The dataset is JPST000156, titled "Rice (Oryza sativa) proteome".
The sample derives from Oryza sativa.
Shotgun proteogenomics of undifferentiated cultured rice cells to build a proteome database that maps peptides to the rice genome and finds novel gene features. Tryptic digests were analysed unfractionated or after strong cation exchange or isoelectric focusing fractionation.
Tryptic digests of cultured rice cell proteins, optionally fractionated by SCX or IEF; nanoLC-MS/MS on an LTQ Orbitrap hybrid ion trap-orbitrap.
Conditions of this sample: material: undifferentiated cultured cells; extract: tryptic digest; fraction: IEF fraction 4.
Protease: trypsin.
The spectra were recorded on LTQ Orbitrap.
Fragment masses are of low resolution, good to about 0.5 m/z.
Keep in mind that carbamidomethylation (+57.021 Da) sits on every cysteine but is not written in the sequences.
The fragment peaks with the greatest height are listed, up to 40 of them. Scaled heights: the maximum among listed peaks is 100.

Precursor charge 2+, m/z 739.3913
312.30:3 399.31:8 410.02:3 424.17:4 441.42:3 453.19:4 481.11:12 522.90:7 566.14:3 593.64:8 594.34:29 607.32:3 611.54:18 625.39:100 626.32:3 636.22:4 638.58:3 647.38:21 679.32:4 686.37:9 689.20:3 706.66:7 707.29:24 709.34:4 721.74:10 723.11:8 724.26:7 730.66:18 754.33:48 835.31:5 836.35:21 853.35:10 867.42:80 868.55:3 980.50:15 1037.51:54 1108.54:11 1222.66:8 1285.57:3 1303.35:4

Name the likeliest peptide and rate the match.
ALANAGLIEPESHR, very high, 99%

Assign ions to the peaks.
312.30 y2 | 399.31 y3 | 625.39 y5 | 754.33 y6 | 867.42 y7 | 980.50 y8 | 1037.51 y9 | 1108.54 y10 | 1222.66 y11 | 647.38 y12^2+ | 441.42 b5 | 853.35 b9 | 607.32 y5-H2O | 424.17 b5-NH3 | 481.11 b6-NH3 | 594.34 b7-NH3 | 707.29 b8-NH3 | 835.31 b9-H2O | 836.35 b9-NH3 | 1285.57 b13-H2O | 611.54 b7 or y11^2+ | 730.66 p-H2O^2+ | 626.32 y5 iso1 | 868.55 y7 iso1

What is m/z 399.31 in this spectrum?
The signal at m/z 399.31 is annotated y3: the last 3 residues (SHR), charge 1+.